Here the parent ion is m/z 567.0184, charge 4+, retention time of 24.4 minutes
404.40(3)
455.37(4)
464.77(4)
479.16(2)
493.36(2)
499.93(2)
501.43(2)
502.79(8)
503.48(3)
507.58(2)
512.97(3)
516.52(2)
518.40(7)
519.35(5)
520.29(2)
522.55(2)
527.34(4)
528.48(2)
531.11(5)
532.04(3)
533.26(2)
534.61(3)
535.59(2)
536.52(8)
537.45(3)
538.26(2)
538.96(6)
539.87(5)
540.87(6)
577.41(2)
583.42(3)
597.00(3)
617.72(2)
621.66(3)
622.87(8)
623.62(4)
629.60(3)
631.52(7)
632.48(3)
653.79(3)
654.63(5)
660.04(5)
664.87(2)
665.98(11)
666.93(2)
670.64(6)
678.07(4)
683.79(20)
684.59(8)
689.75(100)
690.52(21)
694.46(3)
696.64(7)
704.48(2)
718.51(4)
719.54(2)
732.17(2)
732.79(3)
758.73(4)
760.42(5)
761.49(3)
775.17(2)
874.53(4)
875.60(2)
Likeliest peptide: AKAEHDRQTC(+57.02)H(+57.02)NELNQTR
Confidence in the match: 0.60
Also possible: (+57.02)-AKAEHDRQTC(+57.02)HNELNQTR (0.10); AKAEH(+57.02)DRQTC(+57.02)HNELNQTR (0.05); AKAEHDRQTC(+57.02)HNE(+57.02)LNQTR (0.05)
Localization is not certain.
Assignments for the first candidate: y3 404.40 | y4 518.40 | y14³⁺ 622.87 | y5 631.52 | y5 iso1 632.48 | y16-H2O³⁺ or y16-NH3³⁺ 683.79 | y16³⁺ 689.75 | y6 760.42 | y6 iso1 761.49

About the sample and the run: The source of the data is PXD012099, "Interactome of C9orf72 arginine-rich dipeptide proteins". Species sampled: Drosophila melanogaster. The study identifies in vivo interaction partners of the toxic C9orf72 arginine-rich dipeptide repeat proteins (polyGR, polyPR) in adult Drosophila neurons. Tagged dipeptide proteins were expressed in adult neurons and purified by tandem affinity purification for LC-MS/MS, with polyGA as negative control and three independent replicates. The sample: material: brain (adult neurons); genotype: elavGS-driven polyPR (90-100 repeats) with GSTAP tag; treatment: bait: polyPR; extract: tandem affinity purification (GSTAP). Digested with trypsin. The mass spectrometer used was LTQ Orbitrap Velos, with CID as the fragmentation method. Fragment masses are of low resolution, good to about 0.5 m/z.